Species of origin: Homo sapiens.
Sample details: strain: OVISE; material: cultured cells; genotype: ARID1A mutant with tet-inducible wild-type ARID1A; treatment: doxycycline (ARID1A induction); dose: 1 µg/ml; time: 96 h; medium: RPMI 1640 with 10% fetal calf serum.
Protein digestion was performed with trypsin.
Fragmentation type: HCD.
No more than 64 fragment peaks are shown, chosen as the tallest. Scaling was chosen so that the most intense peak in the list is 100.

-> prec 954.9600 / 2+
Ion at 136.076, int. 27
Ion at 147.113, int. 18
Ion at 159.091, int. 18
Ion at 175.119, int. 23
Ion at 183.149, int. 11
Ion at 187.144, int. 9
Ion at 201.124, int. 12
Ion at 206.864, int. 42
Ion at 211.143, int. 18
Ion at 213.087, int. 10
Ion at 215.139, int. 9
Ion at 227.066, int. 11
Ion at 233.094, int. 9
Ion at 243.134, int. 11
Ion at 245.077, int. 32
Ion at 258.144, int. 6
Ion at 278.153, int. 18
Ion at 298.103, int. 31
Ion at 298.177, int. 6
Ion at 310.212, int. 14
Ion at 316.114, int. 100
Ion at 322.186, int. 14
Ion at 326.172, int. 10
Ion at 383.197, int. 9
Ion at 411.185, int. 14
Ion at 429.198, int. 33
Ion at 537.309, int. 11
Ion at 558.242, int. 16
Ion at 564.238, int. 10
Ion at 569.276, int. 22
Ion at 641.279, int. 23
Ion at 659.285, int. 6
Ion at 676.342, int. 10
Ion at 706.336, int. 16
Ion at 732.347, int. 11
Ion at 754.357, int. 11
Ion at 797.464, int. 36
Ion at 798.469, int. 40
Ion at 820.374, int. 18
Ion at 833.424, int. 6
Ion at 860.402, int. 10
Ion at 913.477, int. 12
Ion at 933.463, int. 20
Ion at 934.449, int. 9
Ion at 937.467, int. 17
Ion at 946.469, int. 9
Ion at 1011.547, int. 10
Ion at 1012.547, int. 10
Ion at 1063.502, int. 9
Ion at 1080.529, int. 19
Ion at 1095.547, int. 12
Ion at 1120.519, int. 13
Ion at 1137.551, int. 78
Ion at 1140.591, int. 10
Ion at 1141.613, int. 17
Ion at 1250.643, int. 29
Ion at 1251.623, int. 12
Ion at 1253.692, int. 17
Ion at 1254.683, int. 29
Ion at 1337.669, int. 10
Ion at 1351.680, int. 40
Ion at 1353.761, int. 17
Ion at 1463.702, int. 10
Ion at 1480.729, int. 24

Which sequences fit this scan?
(+42.01)-SDALETLGFLNHYQMK (confidence 0.99)

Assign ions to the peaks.
147.113 is y(1), 278.153 is y(2), 569.276 is y(4), 706.336 is y(5), 820.374 is y(6), 933.463 is y(7), 1080.529 is y(8), 1137.551 is y(9), 1250.643 is y(10), 1351.680 is y(11), 676.342 is y(11)++, 1480.729 is y(12), 245.077 is b(2), 316.114 is b(3), 429.198 is b(4), 558.242 is b(5), 659.285 is b(6), 1063.502 is y(8)-NH3, 1120.519 is y(9)-NH3, 1463.702 is y(12)-NH3, 732.347 is y(12)-NH3++, 227.066 is b(2)-H2O, 298.103 is b(3)-H2O, 411.185 is b(4)-H2O, 641.279 is b(6)-H2O, 754.357 is b(7)-H2O, 187.144 is int. TL-CO, 215.139 is int. TL, 243.134 is int. LE, 136.076 is immonium Y

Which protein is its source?
Heterogeneous nuclear ribonucleoprotein L (HNRNPL, P14866), residues 553 to 568.